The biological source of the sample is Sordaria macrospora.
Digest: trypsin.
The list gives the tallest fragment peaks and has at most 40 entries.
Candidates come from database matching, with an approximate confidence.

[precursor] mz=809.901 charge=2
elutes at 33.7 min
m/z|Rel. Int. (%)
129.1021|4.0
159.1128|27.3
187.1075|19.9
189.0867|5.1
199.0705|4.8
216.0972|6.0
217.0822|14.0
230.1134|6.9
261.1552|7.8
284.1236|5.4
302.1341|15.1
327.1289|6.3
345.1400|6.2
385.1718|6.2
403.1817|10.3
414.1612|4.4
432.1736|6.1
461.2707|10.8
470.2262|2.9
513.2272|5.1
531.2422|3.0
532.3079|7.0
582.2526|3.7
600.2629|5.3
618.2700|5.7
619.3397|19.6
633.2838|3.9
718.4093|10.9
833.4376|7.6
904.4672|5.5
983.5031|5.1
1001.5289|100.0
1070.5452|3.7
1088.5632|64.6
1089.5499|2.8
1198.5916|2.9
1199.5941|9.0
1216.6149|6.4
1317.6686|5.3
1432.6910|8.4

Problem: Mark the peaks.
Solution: 261.1552 (y2 +NK), 461.2707 (y4 +SL), 532.3079 (y5 +A), 619.3397 (y6 +S), 718.4093 (y7 +V), 833.4376 (y8 +D), 904.4672 (y9 +A), 1001.5289 (y10 +P), 1088.5632 (y11 +S), 1216.6149 (y12 +Q), 1317.6686 (y13 +T), 1432.6910 (y14 +D), 187.1075 (b2 +SV), 302.1341 (b3 +D), 403.1817 (b4 +T), 531.2422 (b5 +Q), 618.2700 (b6 +S), 129.1021 (y1-H2O), 1070.5452 (y11-H2O), 1199.5941 (y12-NH3), 284.1236 (b3-H2O), 385.1718 (b4-H2O), 513.2272 (b5-H2O), 600.2629 (b6-H2O), 159.1128 (a2), 189.0867 (int(DT-CO)), 199.0705 (int(DT-H2O)), 216.0972 (int(QS)), 217.0822 (int(DT)), 230.1134 (int(TQ)), 327.1289 (int(DTQ-H2O)), 345.1400 (int(DTQ)), 432.1736 (int(DTQS)), 470.2262 (int(PADVS))

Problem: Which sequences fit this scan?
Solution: SVDTQSPADVSASLNK
Probability correct: 99%

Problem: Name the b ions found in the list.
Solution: b2, b3, b4, b5 and b6.